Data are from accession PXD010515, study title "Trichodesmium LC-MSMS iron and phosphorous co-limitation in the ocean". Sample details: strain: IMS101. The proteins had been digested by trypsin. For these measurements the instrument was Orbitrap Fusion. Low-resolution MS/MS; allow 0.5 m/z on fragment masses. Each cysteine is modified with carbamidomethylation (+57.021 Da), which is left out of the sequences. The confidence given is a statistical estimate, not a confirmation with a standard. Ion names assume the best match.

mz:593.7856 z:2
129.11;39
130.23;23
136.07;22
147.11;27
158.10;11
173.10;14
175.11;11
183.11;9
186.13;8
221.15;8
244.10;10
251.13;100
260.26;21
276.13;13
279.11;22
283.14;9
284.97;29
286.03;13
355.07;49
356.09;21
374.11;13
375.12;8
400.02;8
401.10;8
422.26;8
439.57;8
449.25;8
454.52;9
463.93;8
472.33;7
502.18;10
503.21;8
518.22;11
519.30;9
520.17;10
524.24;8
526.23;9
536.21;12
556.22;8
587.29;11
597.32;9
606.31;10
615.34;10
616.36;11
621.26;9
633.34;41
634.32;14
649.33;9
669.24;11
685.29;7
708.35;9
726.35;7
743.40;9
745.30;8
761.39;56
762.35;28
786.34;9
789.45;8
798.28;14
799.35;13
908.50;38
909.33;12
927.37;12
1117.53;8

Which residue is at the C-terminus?
Lysine, K.

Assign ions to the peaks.
147.11 = y1+ +K | 260.26 = y2+ +L | 518.22 = y4+ +EE | 633.34 = y5+ +D | 761.39 = y6+ +K | 908.50 = y7+ +F | 279.11 = b2+ +DY | 669.24 = b5+ +FKD | 798.28 = b6+ +E | 927.37 = b7+ +E | 129.11 = y1-H2O+ | 615.34 = y5-H2O+ | 743.40 = y6-H2O+ | 536.21 = b4-H2O+ | 251.13 = a2+ | 526.23 = a4+ | 136.07 = imm Y | 634.32 = y5+ M+1 | 762.35 = y6+ M+1

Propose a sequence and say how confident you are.
DYFKDEELK
Chance of being right: 99%

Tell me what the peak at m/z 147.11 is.
m/z 147.11: y1+, the last residue (K), charge 1+.

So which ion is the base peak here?
m/z 251.13 is assigned as a2+, that is, the first 2 residues (DY), charge 1+, minus CO.